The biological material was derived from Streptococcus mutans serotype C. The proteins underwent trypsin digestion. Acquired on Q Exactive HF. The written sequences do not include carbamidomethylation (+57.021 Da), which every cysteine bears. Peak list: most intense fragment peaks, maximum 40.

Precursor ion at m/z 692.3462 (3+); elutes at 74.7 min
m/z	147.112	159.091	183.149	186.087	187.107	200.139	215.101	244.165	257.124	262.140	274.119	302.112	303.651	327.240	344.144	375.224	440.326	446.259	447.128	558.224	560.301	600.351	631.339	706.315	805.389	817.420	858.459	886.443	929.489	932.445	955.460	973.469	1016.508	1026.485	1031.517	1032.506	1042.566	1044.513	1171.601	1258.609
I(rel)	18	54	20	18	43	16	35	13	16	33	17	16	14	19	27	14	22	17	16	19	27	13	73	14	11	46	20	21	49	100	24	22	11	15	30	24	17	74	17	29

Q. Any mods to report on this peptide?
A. No.

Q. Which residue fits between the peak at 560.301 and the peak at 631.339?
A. A gap of 71.038 fits alanine (A), residue mass 71.037.

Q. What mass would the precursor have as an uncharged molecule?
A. (m/z − 1.00728) × 3 = 2074.017 Da.

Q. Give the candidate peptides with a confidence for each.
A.
1. KVVICGGGDSAVDWANALDK [high, 99%]

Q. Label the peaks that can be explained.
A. y1 at 147.112, imm W at 159.091, int. AN at 186.087, int. VD-28 at 187.107, int. VD at 215.101, int. ANA at 257.124, y2 at 262.140, int. IC at 274.119, int. DW at 302.112, b3 at 327.240, y3 at 375.224, b4 at 440.326, y4 at 446.259, y5 at 560.301, b5 at 600.351, y6 at 631.339, y7 at 817.420, b9 at 886.443, y8 at 932.445, b10-18 at 955.460, b10 at 973.469, y9 at 1031.517, b11 at 1044.513, b13 at 1258.609

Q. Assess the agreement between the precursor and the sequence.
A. Theoretical m/z = 692.3457, thus error = +0.7 ppm.